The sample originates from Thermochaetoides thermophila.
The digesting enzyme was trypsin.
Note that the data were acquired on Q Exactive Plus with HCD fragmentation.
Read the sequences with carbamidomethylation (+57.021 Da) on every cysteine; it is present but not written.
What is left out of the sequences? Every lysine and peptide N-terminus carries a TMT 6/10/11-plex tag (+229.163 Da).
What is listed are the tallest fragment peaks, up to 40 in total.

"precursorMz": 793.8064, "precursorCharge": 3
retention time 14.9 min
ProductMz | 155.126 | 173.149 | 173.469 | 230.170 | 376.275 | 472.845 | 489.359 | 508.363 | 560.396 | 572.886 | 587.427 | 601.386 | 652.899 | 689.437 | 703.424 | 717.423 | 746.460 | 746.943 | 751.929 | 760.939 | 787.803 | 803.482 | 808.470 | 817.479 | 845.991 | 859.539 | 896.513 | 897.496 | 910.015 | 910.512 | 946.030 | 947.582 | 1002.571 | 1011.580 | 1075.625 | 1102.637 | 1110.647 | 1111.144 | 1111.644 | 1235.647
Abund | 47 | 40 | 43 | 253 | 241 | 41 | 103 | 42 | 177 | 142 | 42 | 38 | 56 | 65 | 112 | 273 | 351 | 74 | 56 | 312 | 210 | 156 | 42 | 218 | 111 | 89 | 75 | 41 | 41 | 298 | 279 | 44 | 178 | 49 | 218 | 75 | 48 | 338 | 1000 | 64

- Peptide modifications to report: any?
  Negative.

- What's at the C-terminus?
  Residue: lysine (K).

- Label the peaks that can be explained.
  y1 +K at 376.28, y2 +I at 489.36, y3 +A at 560.40, y4 +E at 689.44, y5 +G at 746.46, y6 +I at 859.54, y8 +ES at 1075.63, y9 +C at 1235.65, b1 +K at 587.43, b2++ +K at 472.85, b3++ +A at 508.36, b4++ +E at 572.89, b5++ +C at 652.90, b6++ +E at 717.42, b7++ +S at 760.94, b8++ +I at 817.48, b9++ +G at 845.99, b10++ +E at 910.51, b11++ +A at 946.03, b12++ +I at 1002.57, b7-H2O++ at 751.93, b8-H2O++ at 808.47, parent-H2O+++ at 787.80, tag ion at 230.17

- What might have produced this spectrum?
  1. KKAECESIGEAIK - 99%

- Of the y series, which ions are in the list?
  y1, y2, y3, y4, y5, y6, y8 and y9.

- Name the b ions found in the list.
  b1, b2, b3, b4, b5, b6, b7, b8, b9, b10, b11 and b12.